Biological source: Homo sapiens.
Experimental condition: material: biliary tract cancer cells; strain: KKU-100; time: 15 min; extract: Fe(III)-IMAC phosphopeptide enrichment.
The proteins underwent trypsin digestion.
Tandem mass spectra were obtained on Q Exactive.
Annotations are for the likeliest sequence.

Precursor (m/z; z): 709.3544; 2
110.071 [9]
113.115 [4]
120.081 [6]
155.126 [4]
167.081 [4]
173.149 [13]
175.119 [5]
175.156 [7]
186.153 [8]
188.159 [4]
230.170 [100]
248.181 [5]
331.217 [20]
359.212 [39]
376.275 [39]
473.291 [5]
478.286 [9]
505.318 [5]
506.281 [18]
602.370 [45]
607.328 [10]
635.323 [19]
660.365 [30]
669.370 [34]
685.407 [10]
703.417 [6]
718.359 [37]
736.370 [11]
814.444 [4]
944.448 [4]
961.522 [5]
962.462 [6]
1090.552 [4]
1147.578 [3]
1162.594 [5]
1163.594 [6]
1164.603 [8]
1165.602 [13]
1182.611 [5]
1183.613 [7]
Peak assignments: immonium F 120.081, intact tag 230.170, a1 331.217, b1 359.212, y1 376.275, a2 478.286, y2 505.318, b2 506.281, y3 602.370, a3 607.328, b3 635.323, precursor-H3PO4^2 660.365, y4-H3PO4 685.407, b4-H3PO4 718.359, y5-H3PO4 814.444, b6-H3PO4 944.448, y6-H3PO4 961.522
Candidates:
1. (tmt)-EFET(ph)PEK(tmt) (99%)
Calculated mass: 1416.6944 Da
Error: -0.1 ppm
Cleavages seen: 6 of 6
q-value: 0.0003
Protein: Nucleolar protein 58 (NOP58, Q9Y2X3)